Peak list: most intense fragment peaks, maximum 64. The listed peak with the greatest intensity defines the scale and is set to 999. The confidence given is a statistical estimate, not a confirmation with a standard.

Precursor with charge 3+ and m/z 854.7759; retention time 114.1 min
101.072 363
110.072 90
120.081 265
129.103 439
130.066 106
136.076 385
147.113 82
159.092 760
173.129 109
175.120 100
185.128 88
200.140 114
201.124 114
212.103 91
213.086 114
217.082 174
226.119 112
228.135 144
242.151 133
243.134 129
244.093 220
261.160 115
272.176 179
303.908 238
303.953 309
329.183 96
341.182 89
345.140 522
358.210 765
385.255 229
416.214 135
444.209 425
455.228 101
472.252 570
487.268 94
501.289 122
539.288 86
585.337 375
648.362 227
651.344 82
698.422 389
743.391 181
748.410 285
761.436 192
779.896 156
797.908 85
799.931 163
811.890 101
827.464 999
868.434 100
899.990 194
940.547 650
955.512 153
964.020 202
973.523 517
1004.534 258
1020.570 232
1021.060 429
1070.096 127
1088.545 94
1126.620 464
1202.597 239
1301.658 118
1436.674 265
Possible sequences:
  MKGLAFIQDPDGYWIEILNPNK - 0.99
Modifications: none | Formula: C119H180N28O33S | Monoisotopic mass: 2561.2988 Da | Error: +2.7 ppm | Explained intensity: 60% | Cleavages seen: 13 of 21 | Source protein: Lactoylglutathione lyase (Glo1, Q9CPU0) | Location: 158-179 | Precursor neutral mass: 2561.306 Da | Order not fixed by the main ion series: M1-A5, Q8-D9, P10-Y13
Marked peaks: 101.072 [imm(Q)], 120.081 [imm(F)], 129.103 [y1-H2O], 136.076 [imm(Y)], 147.113 [y1], 159.092 [imm(W)], 185.128 [internal LA], 200.140 [internal LN-CO], 212.103 [internal NP], 213.086 [internal DP], 228.135 [internal LN], 242.151 [internal IQ], 243.134 [internal IE], 244.093 [internal QD], 261.160 [y2], 341.182 [y3-NH3], 358.210 [y3], 455.228 [y4-NH3], 472.252 [y4], 501.289 [b5], 585.337 [y5], 648.362 [b6], 698.422 [y6], 761.436 [b7], 779.896 [y13^2], 811.890 [b14^2], 827.464 [y7], 868.434 [b15^2], 940.547 [y8], 1004.534 [b9], 1126.620 [y9], 1436.674 [b13]

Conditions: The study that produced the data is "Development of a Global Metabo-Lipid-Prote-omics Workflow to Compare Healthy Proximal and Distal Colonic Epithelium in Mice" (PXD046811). In terms of species, the sample is from Mus musculus. Recorded for this sample: genotype: wild type; health: healthy. The proteins had been digested by trypsin. The spectra come from Q Exactive HF-X, and fragmentation was by HCD.